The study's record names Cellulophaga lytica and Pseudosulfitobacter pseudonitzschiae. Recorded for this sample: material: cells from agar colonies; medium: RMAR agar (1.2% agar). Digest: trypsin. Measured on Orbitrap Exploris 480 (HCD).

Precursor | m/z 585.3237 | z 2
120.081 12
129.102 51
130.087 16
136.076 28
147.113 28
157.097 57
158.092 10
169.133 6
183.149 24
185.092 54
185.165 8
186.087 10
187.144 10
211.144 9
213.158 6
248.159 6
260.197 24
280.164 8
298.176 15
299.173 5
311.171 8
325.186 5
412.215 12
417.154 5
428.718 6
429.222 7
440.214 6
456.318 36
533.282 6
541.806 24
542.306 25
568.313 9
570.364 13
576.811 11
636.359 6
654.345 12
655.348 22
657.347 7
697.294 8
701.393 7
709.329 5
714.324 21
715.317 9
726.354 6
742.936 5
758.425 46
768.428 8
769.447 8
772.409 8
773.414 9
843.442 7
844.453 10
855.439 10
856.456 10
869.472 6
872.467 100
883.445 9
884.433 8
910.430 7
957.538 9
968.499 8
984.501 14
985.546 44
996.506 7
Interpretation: SPINGMNPVLK [very high, 99%]
Matched intensity: 67% | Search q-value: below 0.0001 | From protein: Metallophosphoesterase (Celly_1626, F0RAA6) | Position in protein: 55-65 | Precursor neutral mass: 1168.633 Da
Fragment annotation: 872.47: y8; 157.10: a2; 185.09: b2; 129.10: y1-H2O; 758.43: y7; 985.55: y9; 456.32: y4; 147.11: y1; 542.31: y10++ isotope; 260.20: y2; 183.15: PI-CO internal; 541.81: y10++; 714.32: b7; 130.09: y1-NH3; 298.18: b3; 570.36: y5; 412.22: b4; 576.81: prec-NH3++; 855.44: y8-NH3; 211.14: PI internal; 311.17: NPV internal; 697.29: b7-NH3; 280.16: b3-H2O; 185.17: VL-CO internal; 213.16: VL internal; 417.15: NGMN internal; 325.19: PIN internal